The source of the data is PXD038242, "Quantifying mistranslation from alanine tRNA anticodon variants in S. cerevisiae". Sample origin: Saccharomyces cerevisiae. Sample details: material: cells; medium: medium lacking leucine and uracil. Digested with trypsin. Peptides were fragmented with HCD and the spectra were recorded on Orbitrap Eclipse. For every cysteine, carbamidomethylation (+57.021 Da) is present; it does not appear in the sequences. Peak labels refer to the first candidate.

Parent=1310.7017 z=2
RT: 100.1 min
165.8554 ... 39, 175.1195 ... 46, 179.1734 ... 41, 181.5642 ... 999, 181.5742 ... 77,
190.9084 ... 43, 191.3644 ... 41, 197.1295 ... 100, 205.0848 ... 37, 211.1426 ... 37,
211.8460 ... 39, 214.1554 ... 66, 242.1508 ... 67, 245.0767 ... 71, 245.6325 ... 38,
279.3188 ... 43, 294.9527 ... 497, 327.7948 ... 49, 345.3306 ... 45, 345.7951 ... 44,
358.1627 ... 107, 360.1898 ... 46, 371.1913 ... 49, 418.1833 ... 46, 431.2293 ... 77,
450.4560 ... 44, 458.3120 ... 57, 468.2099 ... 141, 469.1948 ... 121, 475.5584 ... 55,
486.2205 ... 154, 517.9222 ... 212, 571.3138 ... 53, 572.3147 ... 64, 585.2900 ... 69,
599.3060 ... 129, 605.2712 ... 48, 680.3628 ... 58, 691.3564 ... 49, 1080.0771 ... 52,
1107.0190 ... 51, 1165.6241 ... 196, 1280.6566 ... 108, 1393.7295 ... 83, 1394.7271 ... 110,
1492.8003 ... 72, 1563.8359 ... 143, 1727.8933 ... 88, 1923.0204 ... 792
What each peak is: 1923.0204 -> y(16); 1165.6241 -> y(9); 486.2205 -> b(4); 1563.8359 -> y(13); 468.2099 -> b(4)-H2O; 599.3060 -> b(5); 469.1948 -> b(4)-NH3; 1394.7271 -> y(11) isotope; 1280.6566 -> y(10); 358.1627 -> int(IED); 197.1295 -> int(VP); 1393.7295 -> y(11); 431.2293 -> int(PVYA); 1492.8003 -> y(12); 245.0767 -> int(ED); 242.1508 -> b(2); 214.1554 -> a(2); 680.3628 -> b(6)-H2O; 458.3120 -> y(3); 571.3138 -> a(5); 371.1913 -> b(3); 175.1195 -> y(1); 360.1898 -> int(PVY)
Rank 1: QIEDLVPVYAVLDYTNSEIIK(+42.01)R
ID confidence: 99%
Monoisotopic mass: 2619.3796 Da
Mass error: +3.5 ppm
Protein: Acetolactate synthase small subunit, mitochondrial (ILV6, P25605)
Species: Saccharomyces cerevisiae
Neutral mass: 2619.389 Da
Order not shown by the fragments: Q1-I2, P7-Y9, Y14-I19, I20-K21